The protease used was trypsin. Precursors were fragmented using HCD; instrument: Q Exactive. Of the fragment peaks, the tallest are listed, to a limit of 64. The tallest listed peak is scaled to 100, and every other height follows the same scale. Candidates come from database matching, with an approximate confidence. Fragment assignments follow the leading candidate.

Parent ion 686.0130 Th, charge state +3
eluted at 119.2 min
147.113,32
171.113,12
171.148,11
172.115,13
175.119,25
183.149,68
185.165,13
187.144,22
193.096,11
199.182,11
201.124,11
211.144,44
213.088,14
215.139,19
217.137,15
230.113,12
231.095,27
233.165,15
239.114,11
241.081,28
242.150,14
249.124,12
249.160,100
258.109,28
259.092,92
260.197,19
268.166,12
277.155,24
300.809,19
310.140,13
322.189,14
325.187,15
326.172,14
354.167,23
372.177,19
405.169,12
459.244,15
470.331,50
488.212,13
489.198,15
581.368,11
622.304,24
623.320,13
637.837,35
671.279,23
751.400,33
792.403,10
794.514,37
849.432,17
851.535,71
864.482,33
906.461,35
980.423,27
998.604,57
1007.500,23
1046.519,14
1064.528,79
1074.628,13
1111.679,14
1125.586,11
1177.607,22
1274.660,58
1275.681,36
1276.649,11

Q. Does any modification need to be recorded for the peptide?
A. No modification to report.

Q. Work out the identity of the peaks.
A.
175.119	y1 +R
322.189	y2 +F
459.244	y3 +H
622.304	y4 +Y
792.403	y6 +GL
849.432	y7 +G
906.461	y8 +G
1007.500	y9 +T
1064.528	y10 +G
1177.607	y11 +L
1274.660	y12 +P
637.837	y12++
277.155	b2 +YL
1046.519	y10-H2O
249.160	a2
268.166	internal PLG

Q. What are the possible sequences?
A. YLQEFTPLGTGGGLYHFR (99%)